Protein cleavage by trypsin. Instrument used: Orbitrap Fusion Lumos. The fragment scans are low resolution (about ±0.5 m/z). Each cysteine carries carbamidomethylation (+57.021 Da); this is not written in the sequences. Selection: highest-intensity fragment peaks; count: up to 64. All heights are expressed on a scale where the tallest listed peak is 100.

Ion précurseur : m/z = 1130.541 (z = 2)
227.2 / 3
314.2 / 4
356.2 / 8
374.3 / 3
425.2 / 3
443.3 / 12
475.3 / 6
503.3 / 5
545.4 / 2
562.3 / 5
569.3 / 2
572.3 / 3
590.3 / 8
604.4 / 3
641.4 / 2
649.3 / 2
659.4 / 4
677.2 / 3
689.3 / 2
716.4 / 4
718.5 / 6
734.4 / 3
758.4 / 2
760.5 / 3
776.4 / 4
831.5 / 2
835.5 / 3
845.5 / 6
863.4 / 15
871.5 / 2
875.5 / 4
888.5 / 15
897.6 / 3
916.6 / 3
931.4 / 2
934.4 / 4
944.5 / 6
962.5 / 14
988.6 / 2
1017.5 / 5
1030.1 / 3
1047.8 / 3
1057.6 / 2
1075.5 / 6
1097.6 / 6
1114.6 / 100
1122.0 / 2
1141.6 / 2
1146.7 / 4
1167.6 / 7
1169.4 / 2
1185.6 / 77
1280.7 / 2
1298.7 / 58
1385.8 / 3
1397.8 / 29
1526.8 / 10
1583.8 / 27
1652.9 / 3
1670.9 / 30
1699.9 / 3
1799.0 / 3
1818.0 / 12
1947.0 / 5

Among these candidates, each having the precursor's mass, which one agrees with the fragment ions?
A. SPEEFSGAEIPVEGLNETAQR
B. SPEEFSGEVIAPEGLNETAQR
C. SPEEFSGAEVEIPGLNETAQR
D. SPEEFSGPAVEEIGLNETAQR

Pick B, SPEEFSGEVIAPEGLNETAQR. Matched b and y ion counts: 20 for A, 26 for B, 18 for C and 17 for D.

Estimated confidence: confident
Fragment matches:
b3 314.2
y3-H2O 356.2
y3 374.3
b4-H2O 425.2
b4 443.3
y4 475.3
a5 562.3
b5-H2O 572.3
b5 590.3
y5 604.4
a6 649.3
b6-H2O 659.4
b6 677.2
b7-H2O 716.4
y6 718.5
b7 734.4
y7 831.5
a8 835.5
b8-H2O 845.5
b8 863.4
y8-NH3 871.5
y8 888.5
a9 934.4
b9-H2O 944.5
b9 962.5
y9 1017.5
b10-H2O 1057.6
b10 1075.5
y10-NH3 1097.6
y10 1114.6
b11 1146.7
y11-H2O 1167.6
y11 1185.6
y12-H2O 1280.7
y12 1298.7
y13 1397.8
y14 1526.8
y15 1583.8
y16-H2O 1652.9
y16 1670.9
y17 1818.0
y18 1947.0